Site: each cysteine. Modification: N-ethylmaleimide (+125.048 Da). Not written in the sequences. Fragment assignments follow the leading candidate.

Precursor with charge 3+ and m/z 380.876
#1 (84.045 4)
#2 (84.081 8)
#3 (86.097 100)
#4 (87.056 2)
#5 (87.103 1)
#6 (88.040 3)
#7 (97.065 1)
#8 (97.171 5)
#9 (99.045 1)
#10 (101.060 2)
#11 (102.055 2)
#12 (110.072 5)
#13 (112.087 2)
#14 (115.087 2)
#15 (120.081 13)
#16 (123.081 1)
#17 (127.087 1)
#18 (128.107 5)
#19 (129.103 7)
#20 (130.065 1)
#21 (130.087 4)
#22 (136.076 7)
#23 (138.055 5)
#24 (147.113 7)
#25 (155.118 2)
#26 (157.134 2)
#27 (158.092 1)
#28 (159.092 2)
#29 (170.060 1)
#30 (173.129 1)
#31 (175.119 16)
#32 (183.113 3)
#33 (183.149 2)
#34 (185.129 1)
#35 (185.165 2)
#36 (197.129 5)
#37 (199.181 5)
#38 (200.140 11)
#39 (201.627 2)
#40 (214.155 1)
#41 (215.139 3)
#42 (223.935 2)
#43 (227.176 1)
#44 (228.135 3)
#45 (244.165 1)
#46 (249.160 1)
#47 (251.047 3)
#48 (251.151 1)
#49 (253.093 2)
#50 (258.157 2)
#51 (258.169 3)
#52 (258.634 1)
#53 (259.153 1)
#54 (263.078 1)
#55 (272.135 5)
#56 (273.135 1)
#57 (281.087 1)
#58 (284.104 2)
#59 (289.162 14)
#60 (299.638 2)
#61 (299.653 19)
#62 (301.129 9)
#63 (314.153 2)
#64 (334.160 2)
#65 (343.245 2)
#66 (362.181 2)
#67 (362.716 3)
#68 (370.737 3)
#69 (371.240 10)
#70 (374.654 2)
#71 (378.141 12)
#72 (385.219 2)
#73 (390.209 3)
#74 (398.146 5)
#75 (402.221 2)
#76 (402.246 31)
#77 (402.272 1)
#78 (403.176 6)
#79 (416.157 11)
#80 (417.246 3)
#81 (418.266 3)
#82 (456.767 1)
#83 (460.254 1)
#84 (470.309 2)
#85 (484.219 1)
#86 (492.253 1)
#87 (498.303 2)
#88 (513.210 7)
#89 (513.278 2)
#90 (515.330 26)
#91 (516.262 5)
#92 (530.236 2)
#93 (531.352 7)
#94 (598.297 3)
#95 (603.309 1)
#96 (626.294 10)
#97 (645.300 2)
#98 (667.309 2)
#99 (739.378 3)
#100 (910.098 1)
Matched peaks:
86.097	immonium L/I
402.246	y3
515.330	y4
175.119	y1
289.162	y2
200.140	internal-IN-28
416.157	b3
626.294	b5
301.129	b2
513.210	b4
136.076	immonium Y
199.181	internal-IL-28
110.072	immonium H
272.135	y2-17
398.146	b3-18
88.040	immonium D
598.297	a5
258.169	y4^2
228.135	internal-IN
739.378	b6
87.056	immonium N
498.303	y4-17
253.093	internal-HD
385.219	y3-17
112.087	immonium R-17
201.627	y3^2
227.176	internal-IL
158.092	y1-17
273.135	a2
Plausible peptides:
  YHDPILINR (0.99)
Mods: none
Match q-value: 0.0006
Observed mass: 1139.606 Da
Residues the ladder does not order: Y1-H2

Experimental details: organism=Drosophila melanogaster. Experimental condition: strain: S2R+; material: cells; genotype: control knockdown (lacZ dsRNA). Peptides were generated by digestion with trypsin. MS2 spectra: HCD, acquired on Q Exactive Plus.